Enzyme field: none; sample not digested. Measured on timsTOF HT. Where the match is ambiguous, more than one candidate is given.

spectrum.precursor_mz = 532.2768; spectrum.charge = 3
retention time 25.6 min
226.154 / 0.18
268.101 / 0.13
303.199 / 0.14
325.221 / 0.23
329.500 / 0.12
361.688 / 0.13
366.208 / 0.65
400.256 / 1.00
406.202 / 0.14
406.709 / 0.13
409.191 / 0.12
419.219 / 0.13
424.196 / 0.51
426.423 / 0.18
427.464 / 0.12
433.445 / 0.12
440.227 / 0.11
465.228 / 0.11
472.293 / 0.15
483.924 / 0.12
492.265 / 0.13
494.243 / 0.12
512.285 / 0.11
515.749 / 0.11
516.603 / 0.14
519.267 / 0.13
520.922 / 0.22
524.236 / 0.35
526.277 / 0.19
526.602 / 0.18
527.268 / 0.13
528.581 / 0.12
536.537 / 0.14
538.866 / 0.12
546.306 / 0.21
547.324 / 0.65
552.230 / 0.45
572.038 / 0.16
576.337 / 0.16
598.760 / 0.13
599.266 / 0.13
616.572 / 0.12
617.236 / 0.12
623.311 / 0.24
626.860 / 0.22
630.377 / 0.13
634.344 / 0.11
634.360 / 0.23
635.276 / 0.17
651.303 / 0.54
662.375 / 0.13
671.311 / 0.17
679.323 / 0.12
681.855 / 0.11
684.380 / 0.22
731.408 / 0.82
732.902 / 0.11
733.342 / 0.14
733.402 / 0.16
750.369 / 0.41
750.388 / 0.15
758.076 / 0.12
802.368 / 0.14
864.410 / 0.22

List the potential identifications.
WNNHVVNPSFPKVG (very strong)

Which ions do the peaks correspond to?
- 400.256: y4
- 731.408: y7
- 547.324: y5
- 366.208: y7++
- 651.303: b5
- 424.196: b7-NH3++
- 552.230: b4
- 750.369: b6
- 524.236: a4
- 325.221: int PKV
- 634.360: y6
- 864.410: b7
- 526.277: prec-H2O+++
- 526.602: prec-NH3+++
- 226.154: int PK
- 472.293: int FPKV
- 733.342: b6-NH3
- 303.199: y3
- 515.749: b9-H2O++

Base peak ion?
m/z 400.256 represents y4, namely the last 4 residues (PKVG), charge 1+.

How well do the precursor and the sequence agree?
Calculated m/z: 532.2757; error: +2.1 ppm.